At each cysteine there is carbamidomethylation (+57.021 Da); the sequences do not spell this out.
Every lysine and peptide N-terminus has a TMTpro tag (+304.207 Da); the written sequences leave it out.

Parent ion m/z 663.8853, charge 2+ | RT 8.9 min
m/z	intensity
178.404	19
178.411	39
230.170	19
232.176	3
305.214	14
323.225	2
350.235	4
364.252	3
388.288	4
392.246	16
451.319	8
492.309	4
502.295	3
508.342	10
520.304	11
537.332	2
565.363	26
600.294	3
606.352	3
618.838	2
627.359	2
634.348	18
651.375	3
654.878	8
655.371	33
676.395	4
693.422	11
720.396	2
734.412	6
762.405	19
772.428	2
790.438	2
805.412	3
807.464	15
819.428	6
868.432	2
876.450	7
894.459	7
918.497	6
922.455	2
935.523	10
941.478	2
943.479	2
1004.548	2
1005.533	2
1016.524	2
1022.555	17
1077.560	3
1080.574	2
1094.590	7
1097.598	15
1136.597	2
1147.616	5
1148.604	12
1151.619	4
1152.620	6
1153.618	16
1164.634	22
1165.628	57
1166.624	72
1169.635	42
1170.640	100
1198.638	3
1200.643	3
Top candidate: SQNQGGK [0.99]
PTMs: only the fixed ones
Theoretical neutral mass: 1325.7549 Da
Explained intensity: 32%
Bonds covered: 6 of 6
Protein match: Glutathione S-transferase P (GSTP1, P09211)
Position in protein: 135-141
Observed mass: 1325.756 Da
Specificity: one end was not made by the enzyme
Order taken from the database: none
Ions assigned:
prec-NH3++ 655.371
y3 565.363
b4 762.405
b3 634.348
b1 392.246
y5 807.464
cleaved tag 305.214
b2 520.304
y4 693.422
y6 935.523
y2 508.342
y1 451.319
prec-H2O++ 654.878
b6 876.450
b5 819.428
y6-NH3 918.497
a4 734.412
y4-NH3 676.395
a2 492.309
b2-H2O 502.295
a3 606.352
a1 364.252
y5-NH3 790.438

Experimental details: Origin (species): Homo sapiens. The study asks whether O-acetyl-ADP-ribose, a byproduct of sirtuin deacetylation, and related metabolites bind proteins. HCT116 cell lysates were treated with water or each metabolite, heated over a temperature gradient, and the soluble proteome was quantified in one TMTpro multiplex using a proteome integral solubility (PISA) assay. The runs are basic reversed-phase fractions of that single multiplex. Conditions of this sample: strain: HCT116; material: cell lysate; extract: soluble fraction after 48-58 °C heat gradient; multiplexed treatments: water control, O-acetyl-ADP-ribose, ADP-ribose, nicotinamide, NAD, AMP (1 mM each). For digestion, trypsin was used. Fragmentation by HCD; spectra measured on Orbitrap Fusion Lumos.